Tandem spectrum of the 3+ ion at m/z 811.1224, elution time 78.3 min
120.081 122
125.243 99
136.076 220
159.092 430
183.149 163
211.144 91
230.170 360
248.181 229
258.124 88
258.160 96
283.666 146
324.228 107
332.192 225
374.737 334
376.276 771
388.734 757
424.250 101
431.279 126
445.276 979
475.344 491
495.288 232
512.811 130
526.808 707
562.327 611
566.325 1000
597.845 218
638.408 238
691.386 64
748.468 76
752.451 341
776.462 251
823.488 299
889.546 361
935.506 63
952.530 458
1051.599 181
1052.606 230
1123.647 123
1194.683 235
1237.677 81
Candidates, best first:
1. [TMT6plex]-GHAAPILYAAWVEANYVK[TMT6plex]: very strong
Modifications: a TMT 6/10/11-plex tag on the N-terminus and a TMT 6/10/11-plex tag on K18
Formula: C110[13C]8H177N25[15N]2O28
Theoretical neutral mass: 2430.3465 Da
Precursor mass error: -0.5 ppm
Intensity explained: 90%
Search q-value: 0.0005
Precursor neutral mass: 2430.345 Da
Ions assigned:
  376.276 y1 +K[TMT6plex]
  475.344 y2 +V
  638.408 y3 +Y
  752.451 y4 +N
  823.488 y5 +A
  952.530 y6 +E
  1051.599 y7 +V
  1237.677 y8 +W
  424.250 b2 +[TMT6plex]-GH
  495.288 b3 +A
  566.325 b4 +A
  283.666 b4^2
  332.192 b5^2 +P
  776.462 b6 +I
  388.734 b6^2
  889.546 b7 +L
  445.276 b7^2
  1052.606 b8 +Y
  526.808 b8^2
  1123.647 b9 +A
  562.327 b9^2
  1194.683 b10 +A
  597.845 b10^2
  935.506 y6-NH3
  748.468 a6
  183.149 int. PI-CO
  211.144 int. PI
  258.124 int. AW
  324.228 int. PIL
  136.076 imm(Y)
  159.092 imm(W)
  230.170 intact tag

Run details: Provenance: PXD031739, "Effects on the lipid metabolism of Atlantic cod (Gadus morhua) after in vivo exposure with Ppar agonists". Derived from Gadus morhua. Sample details: material: liver. Proteins were subjected to digestion with trypsin. The fragmentation method was HCD, and the measurements were made on Q Exactive.